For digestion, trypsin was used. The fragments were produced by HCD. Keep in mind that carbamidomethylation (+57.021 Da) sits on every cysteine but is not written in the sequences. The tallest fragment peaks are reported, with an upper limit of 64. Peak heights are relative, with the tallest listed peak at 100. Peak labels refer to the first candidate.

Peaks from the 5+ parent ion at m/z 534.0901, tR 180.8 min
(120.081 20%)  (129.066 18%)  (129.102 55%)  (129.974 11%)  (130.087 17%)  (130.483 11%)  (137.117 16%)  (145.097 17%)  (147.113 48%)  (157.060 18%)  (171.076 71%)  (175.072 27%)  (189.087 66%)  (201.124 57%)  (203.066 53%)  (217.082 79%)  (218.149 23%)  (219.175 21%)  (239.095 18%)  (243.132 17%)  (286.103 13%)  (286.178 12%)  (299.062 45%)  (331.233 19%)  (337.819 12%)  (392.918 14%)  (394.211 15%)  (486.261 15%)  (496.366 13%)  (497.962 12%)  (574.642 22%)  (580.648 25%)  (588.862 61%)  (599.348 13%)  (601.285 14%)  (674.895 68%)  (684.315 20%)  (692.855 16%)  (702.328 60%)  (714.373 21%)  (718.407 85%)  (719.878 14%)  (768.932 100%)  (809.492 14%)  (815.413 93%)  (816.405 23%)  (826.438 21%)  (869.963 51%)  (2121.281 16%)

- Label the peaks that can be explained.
  147.113 y(1) +K, 218.149 y(2) +A, 331.233 y(3) +L, 588.862 y(10)^2+, 392.918 y(10)^3+, 674.895 y(12)^2+ +GD, 718.407 y(13)^2+ +S, 768.932 y(14)^2+ +T, 826.438 y(15)^2+ +D, 869.963 y(16)^2+ +S, 217.082 b(2) +TD, 702.328 b(6), 815.413 b(7) +I, 129.102 y(1)-H2O, 130.087 y(1)-NH3, 201.124 y(2)-NH3, 684.315 b(6)-H2O, 189.087 a(2), 175.072 internal SD-CO, 203.066 internal SD, 243.132 internal LE, 120.081 imm. F

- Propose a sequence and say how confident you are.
  TDLEKDIISDTSGDFRKLMVALAK, probability 0.99

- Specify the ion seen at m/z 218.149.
  The signal at m/z 218.149 corresponds to y(2), namely the last 2 residues (AK), charge 1+.

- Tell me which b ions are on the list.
  b2, b6 and b7.